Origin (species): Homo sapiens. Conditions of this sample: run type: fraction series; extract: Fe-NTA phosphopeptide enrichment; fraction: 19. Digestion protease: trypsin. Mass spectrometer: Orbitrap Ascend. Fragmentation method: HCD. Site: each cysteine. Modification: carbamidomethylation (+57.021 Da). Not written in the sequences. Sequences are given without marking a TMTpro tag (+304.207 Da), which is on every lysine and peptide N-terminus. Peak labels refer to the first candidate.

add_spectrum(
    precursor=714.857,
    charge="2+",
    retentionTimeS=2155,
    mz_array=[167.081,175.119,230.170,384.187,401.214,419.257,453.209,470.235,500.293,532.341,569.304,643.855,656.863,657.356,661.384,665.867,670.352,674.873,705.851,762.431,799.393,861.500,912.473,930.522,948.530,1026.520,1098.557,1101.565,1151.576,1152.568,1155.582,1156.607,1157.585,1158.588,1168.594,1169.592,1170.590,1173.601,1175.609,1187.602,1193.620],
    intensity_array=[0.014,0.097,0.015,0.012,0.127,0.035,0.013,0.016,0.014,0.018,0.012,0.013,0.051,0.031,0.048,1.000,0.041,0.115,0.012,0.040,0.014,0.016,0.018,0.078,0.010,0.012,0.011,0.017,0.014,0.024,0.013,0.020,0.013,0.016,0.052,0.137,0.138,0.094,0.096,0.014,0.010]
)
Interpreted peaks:
175.119 y1
401.214 y3
419.257 b1
532.341 b2
661.384 b3
762.431 b4
861.500 b5
384.187 y3-NH3
470.235 y4-H3PO4
569.304 y5-H3PO4
670.352 y6-H3PO4
799.393 y7-H3PO4
912.473 y8-H3PO4
930.522 b6-H3PO4
1156.607 b8-H3PO4
665.867 p-H3PO4 2+
705.851 p-H2O 2+
Candidates, best first:
  NLETVS(+79.97)PER 99%
Mods: phosphorylation on S6 | Chemical formula: C51[13C]7H99N14[15N]2O23P | Bond coverage: 7 of 8 | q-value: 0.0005 | Source protein: Nuclear protein MDM1 (MDM1, Q8TC05) | Residues: 258-266 | Organism: Homo sapiens | Precursor neutral mass: 1427.699 Da